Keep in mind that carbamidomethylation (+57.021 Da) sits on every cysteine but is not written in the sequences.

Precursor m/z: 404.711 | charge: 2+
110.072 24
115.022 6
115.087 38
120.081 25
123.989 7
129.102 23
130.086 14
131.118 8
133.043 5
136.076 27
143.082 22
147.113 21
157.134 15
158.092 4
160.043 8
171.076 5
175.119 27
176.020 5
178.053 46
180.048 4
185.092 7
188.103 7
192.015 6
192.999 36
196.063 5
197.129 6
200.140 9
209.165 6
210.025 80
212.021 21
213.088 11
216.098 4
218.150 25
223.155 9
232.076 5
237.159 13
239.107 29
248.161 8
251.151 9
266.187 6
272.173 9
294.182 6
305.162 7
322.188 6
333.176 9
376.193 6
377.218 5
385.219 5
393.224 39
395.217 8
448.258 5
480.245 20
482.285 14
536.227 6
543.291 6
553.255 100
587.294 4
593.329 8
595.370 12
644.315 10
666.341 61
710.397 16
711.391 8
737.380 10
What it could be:
* AALCAFR, confident, 99%
Formula: C35H57N11O9S | Calculated monoisotopic mass: 807.4061 Da | Bonds covered: 6 of 6 | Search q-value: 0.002 | Protein: Plexin-D1 (PLXND1, Q9Y4D7) | Residues: 386-392 | Taxon: Homo sapiens | Order not shown by the fragments: none
Peak identities:
110.072 24 unknown
115.022 6 unknown
115.087 38 a_2
120.081 25 immonium F
123.989 7 unknown
129.102 23 unknown
130.086 14 unknown
131.118 8 unknown
133.043 5 immonium C(cam)
136.076 27 unknown
143.082 22 b_2
147.113 21 unknown
157.134 15 unknown
158.092 4 y_1-NH3
160.043 8 unknown
171.076 5 unknown
175.119 27 y_1
176.020 5 unknown
178.053 46 unknown
180.048 4 unknown
185.092 7 unknown
188.103 7 unknown
192.015 6 unknown
192.999 36 unknown
196.063 5 unknown
197.129 6 unknown
200.140 9 unknown
209.165 6 unknown
210.025 80 unknown
212.021 21 unknown
213.088 11 unknown
216.098 4 unknown
218.150 25 unknown
223.155 9 unknown
232.076 5 unknown
237.159 13 unknown
239.107 29 unknown
248.161 8 unknown
251.151 9 unknown
266.187 6 unknown
272.173 9 unknown
294.182 6 unknown
305.162 7 y_2-NH3
322.188 6 y_2
333.176 9 unknown
376.193 6 unknown
377.218 5 unknown
385.219 5 unknown
393.224 39 y_3
395.217 8 unknown
448.258 5 unknown
480.245 20 unknown
482.285 14 unknown
536.227 6 y_4-NH3
543.291 6 unknown
553.255 100 y_4
587.294 4 unknown
593.329 8 unknown
595.370 12 unknown
644.315 10 unknown
666.341 61 y_5
710.397 16 unknown
711.391 8 unknown
737.380 10 y_6

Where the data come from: Digest: trypsin. The fragmentation method was HCD, and the measurements were made on Q Exactive.